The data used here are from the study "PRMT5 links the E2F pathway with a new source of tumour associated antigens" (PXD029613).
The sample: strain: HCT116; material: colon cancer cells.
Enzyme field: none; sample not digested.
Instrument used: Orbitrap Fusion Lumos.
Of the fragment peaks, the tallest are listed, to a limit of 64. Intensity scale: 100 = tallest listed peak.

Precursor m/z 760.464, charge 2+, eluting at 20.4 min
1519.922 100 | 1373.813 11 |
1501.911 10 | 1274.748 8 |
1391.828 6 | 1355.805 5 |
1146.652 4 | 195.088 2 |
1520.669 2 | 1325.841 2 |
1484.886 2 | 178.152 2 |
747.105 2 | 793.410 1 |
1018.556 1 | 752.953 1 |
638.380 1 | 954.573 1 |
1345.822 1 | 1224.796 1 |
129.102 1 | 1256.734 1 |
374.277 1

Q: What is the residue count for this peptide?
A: The peptide is 13 residues long.

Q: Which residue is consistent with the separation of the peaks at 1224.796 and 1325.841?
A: With a residue mass of 101.048, threonine (T) matches the gap of 101.045.

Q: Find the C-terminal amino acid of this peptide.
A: K (lysine).

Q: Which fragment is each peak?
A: {"1519.922": "p", "1373.813": "b12", "1274.748": "b11", "1355.805": "b12-18", "1146.652": "b10", "195.088": "b2", "1325.841": "y11", "793.410": "b7", "1018.556": "b9", "1345.822": "a12", "1224.796": "y10", "129.102": "y1-18", "1256.734": "b11-18", "374.277": "y3"}

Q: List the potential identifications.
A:
  GHTNNLRPKKKVK 99%

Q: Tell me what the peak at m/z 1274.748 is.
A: That's b11 at m/z 1274.748, in other words the first 11 residues (GHTNNLRPKKK), charge 1+.

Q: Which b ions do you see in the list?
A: b2, b7, b9, b10, b11 and b12.

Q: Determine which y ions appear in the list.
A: y3, y10 and y11.